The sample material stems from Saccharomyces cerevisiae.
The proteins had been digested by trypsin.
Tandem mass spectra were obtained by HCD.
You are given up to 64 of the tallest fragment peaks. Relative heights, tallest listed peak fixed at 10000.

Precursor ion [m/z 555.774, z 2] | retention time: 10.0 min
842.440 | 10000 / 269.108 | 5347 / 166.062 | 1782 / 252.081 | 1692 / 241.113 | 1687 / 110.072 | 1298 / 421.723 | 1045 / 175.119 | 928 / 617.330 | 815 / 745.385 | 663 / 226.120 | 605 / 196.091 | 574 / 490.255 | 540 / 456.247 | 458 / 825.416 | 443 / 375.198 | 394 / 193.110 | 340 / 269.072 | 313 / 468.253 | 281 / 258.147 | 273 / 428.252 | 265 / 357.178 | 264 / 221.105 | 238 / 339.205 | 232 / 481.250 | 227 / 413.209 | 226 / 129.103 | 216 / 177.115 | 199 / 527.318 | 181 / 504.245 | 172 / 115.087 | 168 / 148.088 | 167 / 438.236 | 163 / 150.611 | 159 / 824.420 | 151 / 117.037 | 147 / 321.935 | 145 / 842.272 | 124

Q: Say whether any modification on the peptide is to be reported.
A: Nope.

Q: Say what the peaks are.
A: y1+ +R 175.119, y3+ +AE 375.198, y4+ +E 504.245, y5+ +L 617.330, y6+ +Q 745.385, y7+ +P 842.440, y7++ 421.723, y8++ +H 490.255, b2+ +MH 269.108, y7-H2O+ 824.420, y7-NH3+ 825.416, y7-NH3++ 413.209, y8-H2O++ 481.250, a2+ 241.113, PQ internal 226.120, PQL internal 339.205, imm(H) 110.072

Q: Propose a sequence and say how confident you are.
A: MHPQLEAER
ID confidence: very high, 99%
Lower-ranked matches: nothing close